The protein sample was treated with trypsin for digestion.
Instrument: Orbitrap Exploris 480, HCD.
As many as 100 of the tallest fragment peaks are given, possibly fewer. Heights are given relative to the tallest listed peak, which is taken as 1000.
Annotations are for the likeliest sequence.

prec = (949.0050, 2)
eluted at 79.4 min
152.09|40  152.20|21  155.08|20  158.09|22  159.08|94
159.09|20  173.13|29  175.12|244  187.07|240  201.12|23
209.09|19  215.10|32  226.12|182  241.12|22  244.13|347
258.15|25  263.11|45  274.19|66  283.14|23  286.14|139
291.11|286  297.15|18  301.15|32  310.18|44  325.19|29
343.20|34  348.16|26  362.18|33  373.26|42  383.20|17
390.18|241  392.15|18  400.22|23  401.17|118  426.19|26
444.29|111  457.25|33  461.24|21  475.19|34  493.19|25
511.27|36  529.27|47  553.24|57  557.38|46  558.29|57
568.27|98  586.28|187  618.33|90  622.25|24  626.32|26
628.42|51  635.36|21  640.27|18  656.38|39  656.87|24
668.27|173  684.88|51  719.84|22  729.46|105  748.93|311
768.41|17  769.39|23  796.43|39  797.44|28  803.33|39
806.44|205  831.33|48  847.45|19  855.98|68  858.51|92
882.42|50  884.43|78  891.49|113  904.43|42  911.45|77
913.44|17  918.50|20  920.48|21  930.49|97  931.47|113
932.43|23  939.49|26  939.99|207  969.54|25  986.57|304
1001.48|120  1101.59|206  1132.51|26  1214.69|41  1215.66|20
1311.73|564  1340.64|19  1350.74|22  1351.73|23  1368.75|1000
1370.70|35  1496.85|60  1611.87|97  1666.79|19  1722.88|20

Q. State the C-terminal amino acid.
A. The residue is arginine (R).

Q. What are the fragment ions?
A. 175.12: y1 +R, 274.19: y2 +V, 373.26: y3 +V, 444.29: y4 +A, 557.38: y5 +I, 628.42: y6 +A, 729.46: y7 +T, 858.51: y8 +E, 986.57: y9 +Q, 1101.59: y10 +D, 1214.69: y11 +L, 1311.73: y12 +P, 1368.75: y13 +G, 684.88: y13++, 1496.85: y14 +K, 748.93: y14++, 1611.87: y15 +D, 806.44: y15++, 855.98: y16++ +V, 891.49: y17++ +A, 187.07: b2 +DA, 286.14: b3 +V, 401.17: b4 +D, 529.27: b5 +K, 586.28: b6 +G, 796.43: b8 +PL, 911.45: b9 +D, 1340.64: b13, 1722.88: b17, 158.09: y1-NH3, 969.54: y9-NH3, 1350.74: y13-H2O, 1351.73: y13-NH3, 797.44: y15-H2O++, 568.27: b6-H2O, 159.08: a2, 258.15: a3, 558.29: a6, 155.08: GP internal, 215.10: VD internal, 244.13: DK internal, 301.15: DKG internal, 383.20: GPLD internal, 400.22: VDKG internal

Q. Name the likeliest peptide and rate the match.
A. DAVDKGPLDQETAIAVVR
Probability: 0.99
Other candidates: none close